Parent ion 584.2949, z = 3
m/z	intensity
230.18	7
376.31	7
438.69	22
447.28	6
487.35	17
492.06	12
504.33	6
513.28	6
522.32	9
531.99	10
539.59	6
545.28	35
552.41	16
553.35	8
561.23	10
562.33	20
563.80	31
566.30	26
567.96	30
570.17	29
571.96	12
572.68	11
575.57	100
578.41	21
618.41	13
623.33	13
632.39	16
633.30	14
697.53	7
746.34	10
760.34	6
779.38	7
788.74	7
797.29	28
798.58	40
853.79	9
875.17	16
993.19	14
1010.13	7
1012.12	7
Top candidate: [TMT6plex]-QEMQEVQSSRSGR
Assignment confidence: 0.99
Other candidates: nothing close
Formula: C66[13C]4H120N23[15N]O26S
Monoisotopic mass: 1749.8631 Da
Precursor error: -0.1 ppm
Share of listed intensity explained: 23%
Bond coverage: 7 of 12
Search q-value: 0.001
From protein: Heterogeneous nuclear ribonucleoproteins A2/B1 (HNRNPA2B1, P22626)
Protein positions: 191-203
Organism: Homo sapiens
Observed mass: 1749.863 Da
Order not fixed by the main ion series: V6-S8, S9-G12
Interpreted peaks: 438.69 y_8++ | 487.35 b_2+ | 545.28 y_5-NH3+ | 562.33 y_5+ | 578.41 parent-H2O+++ | 618.41 b_3+ | 697.53 y_12++ | 746.34 b_4+ | 788.74 b_12++

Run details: The sample comes from Homo sapiens. Recorded for this sample: run type: fraction series; material: hiPSC-derived pancreatic endocrine cells and adult pancreatic islets (mixed in TMT pool); extract: basic pH reversed-phase peptide fraction. The protease here was trypsin. Instrument used: Orbitrap Fusion. Fragmentation used: CID. Fragments were measured at unit resolution, so match them within 0.5 m/z.